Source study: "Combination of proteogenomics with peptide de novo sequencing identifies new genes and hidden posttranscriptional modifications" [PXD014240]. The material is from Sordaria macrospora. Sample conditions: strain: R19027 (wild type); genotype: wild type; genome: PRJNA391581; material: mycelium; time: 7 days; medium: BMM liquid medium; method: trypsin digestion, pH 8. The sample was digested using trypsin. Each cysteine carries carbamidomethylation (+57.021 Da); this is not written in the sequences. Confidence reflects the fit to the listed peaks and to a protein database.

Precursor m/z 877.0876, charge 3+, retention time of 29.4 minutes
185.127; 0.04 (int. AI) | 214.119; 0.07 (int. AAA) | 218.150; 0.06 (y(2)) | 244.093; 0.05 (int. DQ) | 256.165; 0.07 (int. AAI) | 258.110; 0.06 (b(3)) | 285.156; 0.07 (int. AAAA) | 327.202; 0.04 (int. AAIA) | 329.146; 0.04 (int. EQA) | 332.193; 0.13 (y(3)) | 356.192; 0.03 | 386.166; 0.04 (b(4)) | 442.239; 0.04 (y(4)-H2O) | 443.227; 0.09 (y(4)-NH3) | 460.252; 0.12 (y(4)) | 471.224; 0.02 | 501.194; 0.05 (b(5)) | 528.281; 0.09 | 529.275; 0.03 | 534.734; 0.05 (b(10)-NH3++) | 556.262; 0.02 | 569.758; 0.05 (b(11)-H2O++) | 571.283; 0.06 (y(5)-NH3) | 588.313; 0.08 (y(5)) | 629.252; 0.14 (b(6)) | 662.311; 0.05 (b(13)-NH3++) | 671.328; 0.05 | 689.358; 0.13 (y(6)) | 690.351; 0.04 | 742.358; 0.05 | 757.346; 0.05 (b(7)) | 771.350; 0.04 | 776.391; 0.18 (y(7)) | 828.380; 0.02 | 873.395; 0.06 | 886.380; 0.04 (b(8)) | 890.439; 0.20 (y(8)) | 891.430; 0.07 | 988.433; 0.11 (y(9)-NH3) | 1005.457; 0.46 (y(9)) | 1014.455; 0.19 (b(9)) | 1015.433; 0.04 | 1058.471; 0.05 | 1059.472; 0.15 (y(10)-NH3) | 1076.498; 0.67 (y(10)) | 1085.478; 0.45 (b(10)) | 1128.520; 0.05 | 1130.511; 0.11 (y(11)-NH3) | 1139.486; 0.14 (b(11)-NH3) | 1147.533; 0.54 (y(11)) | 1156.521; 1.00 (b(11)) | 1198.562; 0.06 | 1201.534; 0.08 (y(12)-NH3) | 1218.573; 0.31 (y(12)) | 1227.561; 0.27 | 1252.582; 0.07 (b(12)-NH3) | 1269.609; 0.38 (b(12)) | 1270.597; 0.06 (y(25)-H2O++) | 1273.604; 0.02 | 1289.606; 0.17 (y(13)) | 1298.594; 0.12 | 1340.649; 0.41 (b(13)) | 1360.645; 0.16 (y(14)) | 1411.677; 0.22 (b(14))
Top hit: AADQDQKEQAAIAAAAADNSTQQNAK - near certain, 99%
Elemental formula: C105H173N35O44
Monoisotopic mass: 2628.2376 Da
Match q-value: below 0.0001
From protein: Protein phosphatase 2C homolog 2 (SMACR_06516, A0A8S8ZGC1)
Protein's organism: Sordaria macrospora
Residues whose order the peaks leave open: A1-D3, A25-K26